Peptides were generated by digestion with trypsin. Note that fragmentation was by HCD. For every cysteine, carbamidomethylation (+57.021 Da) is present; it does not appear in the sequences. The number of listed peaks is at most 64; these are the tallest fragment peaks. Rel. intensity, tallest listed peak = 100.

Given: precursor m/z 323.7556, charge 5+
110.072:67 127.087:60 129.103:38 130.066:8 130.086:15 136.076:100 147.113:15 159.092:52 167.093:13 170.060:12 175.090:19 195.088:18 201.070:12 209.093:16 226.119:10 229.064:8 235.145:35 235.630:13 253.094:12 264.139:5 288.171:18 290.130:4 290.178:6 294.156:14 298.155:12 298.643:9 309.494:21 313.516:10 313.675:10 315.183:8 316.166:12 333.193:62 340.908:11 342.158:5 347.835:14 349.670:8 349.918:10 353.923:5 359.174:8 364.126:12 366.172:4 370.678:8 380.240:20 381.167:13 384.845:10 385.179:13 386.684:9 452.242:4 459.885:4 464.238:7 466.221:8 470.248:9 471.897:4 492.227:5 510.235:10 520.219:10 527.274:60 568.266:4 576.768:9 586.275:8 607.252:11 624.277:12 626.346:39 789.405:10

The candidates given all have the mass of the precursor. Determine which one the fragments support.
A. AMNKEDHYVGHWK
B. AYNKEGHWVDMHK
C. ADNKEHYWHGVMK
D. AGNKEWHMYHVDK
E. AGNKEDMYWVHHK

A
Matched b and y ion counts: 11 for A, 1 for B, 1 for C, 1 for D and 1 for E.

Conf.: 99%
Assigned peaks: imm(H) 110.07, y1-H2O 129.10, y1-NH3 130.09, imm(Y) 136.08, y1 147.11, imm(W) 159.09, internal GH-CO 167.09, a2 175.09, internal GH 195.09, y3^2+ 235.63, internal DH 253.09, y4^2+ 264.14, internal VGH 294.16, y7^3+ 309.49, y5^2+ 313.68, y2-H2O 315.18, y2-NH3 316.17, y2 333.19, y8^3+ 347.84, internal GHW 381.17, y3-H2O 452.24, y3 470.25, internal KEDH 510.24, y4 527.27, y9-H2O^2+ 576.77, y5 626.35, y6 789.41